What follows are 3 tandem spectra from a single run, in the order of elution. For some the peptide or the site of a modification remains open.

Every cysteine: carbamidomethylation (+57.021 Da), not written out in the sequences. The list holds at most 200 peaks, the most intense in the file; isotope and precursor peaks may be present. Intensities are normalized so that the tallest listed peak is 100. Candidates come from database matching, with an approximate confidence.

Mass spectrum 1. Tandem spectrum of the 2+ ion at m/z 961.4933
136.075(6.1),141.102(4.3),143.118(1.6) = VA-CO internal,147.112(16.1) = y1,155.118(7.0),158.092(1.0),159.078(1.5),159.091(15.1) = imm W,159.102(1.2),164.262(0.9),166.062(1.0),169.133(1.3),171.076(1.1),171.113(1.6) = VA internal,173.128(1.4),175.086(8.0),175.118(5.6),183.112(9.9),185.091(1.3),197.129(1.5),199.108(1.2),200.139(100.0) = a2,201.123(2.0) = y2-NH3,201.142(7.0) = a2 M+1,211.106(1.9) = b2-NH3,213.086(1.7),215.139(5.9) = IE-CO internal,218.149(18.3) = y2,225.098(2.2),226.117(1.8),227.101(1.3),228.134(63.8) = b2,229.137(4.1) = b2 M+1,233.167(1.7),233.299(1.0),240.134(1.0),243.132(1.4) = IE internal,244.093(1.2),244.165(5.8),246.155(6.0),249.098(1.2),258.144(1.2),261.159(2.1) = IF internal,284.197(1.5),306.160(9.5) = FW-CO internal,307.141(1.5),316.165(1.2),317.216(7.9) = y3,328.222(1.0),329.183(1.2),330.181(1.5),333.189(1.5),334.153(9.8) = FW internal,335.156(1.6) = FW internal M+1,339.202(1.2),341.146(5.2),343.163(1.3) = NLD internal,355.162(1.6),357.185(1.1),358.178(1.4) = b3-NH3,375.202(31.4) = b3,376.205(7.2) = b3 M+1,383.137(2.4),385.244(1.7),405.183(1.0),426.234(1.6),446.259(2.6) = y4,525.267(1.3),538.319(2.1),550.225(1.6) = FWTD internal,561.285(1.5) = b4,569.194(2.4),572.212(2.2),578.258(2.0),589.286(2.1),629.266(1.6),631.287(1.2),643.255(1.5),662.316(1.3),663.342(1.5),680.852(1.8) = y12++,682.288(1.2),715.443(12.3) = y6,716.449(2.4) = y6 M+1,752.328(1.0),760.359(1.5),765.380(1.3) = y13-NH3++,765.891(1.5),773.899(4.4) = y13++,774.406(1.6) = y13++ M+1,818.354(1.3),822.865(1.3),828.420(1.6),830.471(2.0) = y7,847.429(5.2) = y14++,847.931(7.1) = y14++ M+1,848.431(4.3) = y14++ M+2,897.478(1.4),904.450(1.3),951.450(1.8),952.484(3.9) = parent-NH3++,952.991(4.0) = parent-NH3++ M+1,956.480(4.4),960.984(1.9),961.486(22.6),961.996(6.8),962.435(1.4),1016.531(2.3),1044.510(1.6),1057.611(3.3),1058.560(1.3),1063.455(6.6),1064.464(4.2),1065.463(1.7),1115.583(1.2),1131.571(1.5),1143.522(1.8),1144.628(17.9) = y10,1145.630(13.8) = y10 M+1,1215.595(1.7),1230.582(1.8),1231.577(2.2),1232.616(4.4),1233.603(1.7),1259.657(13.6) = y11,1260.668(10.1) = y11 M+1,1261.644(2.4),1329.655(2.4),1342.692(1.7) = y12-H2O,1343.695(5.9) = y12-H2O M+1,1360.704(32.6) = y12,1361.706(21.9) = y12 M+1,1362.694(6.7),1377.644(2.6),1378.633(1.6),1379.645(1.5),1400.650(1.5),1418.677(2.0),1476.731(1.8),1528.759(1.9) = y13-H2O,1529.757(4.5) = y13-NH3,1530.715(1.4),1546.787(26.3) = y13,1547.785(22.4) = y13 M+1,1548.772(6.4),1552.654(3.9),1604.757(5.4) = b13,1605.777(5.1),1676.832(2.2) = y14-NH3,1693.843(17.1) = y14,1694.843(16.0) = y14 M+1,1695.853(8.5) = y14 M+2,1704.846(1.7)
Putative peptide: NIFWTDSNLDRIEVAK as its M+1 isotope
Reliability: 0.90

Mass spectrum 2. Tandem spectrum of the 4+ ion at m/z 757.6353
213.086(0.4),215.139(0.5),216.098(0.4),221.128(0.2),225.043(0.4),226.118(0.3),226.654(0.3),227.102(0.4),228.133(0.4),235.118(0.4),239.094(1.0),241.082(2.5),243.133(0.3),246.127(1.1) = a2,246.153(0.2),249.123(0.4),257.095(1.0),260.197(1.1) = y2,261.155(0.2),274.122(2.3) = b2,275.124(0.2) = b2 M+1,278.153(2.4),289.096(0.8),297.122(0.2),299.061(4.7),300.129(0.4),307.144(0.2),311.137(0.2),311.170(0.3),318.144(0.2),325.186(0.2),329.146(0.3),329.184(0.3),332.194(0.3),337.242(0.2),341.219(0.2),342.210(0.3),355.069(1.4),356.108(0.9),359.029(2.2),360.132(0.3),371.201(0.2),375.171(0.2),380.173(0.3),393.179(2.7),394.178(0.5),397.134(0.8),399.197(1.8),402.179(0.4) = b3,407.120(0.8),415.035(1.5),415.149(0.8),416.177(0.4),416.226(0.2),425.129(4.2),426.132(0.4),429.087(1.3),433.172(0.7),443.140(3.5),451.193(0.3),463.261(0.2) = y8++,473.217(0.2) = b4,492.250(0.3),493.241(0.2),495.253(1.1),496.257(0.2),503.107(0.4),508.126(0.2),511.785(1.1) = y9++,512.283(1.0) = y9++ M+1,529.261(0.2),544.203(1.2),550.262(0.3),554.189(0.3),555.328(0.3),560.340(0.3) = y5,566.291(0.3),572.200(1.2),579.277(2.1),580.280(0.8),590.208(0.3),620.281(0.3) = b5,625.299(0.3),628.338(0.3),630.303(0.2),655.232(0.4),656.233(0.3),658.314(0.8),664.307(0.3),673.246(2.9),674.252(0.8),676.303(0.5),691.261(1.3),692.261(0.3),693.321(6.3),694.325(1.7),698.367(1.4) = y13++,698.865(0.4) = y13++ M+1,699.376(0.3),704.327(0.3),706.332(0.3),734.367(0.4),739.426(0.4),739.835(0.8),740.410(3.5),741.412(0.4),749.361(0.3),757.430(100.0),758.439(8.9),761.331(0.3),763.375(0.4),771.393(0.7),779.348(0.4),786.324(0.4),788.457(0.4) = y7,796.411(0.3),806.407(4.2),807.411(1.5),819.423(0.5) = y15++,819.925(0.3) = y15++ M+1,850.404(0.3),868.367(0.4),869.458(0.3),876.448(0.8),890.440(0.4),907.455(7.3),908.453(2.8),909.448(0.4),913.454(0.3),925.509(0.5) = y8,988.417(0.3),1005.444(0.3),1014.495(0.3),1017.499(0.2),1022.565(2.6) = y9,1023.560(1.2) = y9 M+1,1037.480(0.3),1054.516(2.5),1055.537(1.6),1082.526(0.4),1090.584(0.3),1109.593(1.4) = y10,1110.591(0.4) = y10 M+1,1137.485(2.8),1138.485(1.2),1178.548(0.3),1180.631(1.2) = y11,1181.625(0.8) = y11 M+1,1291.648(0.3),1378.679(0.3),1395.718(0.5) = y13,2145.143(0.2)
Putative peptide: LCQAFENGKELVELSQASPHDISNVLK as its M+1 isotope
Reliability: 0.80
Lower-ranked matches: LCQAFEN[Deamidated]GKELVELSQASPHDISNVLK, probability 0.10

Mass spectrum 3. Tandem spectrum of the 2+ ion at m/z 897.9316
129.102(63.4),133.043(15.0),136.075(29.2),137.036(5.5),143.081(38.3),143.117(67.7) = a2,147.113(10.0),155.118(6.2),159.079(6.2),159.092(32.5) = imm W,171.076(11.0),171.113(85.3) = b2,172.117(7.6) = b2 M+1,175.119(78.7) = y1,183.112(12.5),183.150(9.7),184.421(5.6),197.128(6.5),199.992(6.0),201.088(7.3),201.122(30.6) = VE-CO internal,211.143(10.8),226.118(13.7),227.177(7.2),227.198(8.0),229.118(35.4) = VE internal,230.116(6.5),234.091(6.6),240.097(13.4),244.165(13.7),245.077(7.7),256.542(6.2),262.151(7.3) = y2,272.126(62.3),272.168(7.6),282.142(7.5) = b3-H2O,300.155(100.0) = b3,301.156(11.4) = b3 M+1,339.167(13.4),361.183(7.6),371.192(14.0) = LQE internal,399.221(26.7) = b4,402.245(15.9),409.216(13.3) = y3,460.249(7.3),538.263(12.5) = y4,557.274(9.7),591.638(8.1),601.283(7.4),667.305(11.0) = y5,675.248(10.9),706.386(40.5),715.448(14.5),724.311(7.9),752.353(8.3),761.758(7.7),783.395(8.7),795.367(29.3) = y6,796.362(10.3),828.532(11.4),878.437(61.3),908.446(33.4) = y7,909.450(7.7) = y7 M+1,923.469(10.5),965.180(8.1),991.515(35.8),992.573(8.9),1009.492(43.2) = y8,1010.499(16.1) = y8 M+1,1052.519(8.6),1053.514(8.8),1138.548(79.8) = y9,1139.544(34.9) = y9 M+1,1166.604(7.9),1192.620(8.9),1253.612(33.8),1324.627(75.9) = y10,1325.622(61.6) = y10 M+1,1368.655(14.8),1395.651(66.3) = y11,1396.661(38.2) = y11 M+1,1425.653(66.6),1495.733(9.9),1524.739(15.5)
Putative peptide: AVEVAWETLQEEFSR as its M+1 isotope
Reliability: 0.90

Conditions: Biological source: Homo sapiens. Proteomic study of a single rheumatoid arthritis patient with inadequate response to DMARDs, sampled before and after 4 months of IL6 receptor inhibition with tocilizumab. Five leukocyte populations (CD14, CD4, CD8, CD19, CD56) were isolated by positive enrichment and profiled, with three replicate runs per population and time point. The peptides come from proteins digested with trypsin. Method used for fragmentation: HCD.